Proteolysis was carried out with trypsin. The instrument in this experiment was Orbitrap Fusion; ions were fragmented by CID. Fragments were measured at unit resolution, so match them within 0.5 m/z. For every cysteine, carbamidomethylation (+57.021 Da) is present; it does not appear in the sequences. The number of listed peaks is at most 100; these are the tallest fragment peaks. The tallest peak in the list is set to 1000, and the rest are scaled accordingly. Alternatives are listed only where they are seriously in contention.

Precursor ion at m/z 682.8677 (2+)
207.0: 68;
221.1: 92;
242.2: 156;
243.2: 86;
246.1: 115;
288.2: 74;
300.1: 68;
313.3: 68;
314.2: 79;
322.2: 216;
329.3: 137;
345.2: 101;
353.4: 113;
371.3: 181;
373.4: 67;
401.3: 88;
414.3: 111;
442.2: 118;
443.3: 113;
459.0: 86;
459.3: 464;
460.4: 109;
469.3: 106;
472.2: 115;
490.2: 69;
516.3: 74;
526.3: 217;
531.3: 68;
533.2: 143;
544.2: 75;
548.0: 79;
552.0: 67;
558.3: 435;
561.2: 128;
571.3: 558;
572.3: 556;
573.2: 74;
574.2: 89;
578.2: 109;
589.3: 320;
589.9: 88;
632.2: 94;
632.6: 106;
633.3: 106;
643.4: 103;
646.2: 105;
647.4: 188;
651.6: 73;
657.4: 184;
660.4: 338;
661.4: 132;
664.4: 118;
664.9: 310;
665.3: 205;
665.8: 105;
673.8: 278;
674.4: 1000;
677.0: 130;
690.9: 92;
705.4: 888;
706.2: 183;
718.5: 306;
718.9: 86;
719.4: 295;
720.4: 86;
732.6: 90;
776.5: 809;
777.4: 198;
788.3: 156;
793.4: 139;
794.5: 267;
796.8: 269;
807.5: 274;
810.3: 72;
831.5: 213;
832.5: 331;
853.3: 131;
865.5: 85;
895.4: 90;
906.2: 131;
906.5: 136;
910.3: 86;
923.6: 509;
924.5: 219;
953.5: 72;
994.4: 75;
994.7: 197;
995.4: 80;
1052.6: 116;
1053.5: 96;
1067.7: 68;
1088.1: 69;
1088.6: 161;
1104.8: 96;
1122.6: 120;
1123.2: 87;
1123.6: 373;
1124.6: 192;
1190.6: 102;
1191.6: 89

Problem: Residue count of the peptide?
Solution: Residues: 13.

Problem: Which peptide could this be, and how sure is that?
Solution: LGAEAFAFVNVAR
Reliability: very high, 99%
Other possibilities: n/a

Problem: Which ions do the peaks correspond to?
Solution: 705.4 y6, 776.5 y7, 571.3 b6-H2O, 923.6 y8, 459.3 y4, 558.3 y5, 1123.6 y10, 660.4 b7, 589.3 b6, 673.8 p-H2O(2+), 807.5 b8, 924.5 y8 iso1, 777.4 y7 iso1, 994.7 y9, 1124.6 y10 iso1, 706.2 y6 iso1, 371.3 b4, 242.2 b3, 906.5 b9, 661.4 b7 iso1, 442.2 b5, 246.1 y2, 414.3 a5, 460.4 y4 iso1, 1190.6 b12, 345.2 y3, 1191.6 b12 iso1

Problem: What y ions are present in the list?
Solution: y2, y3, y4, y5, y6, y7, y8, y9 and y10.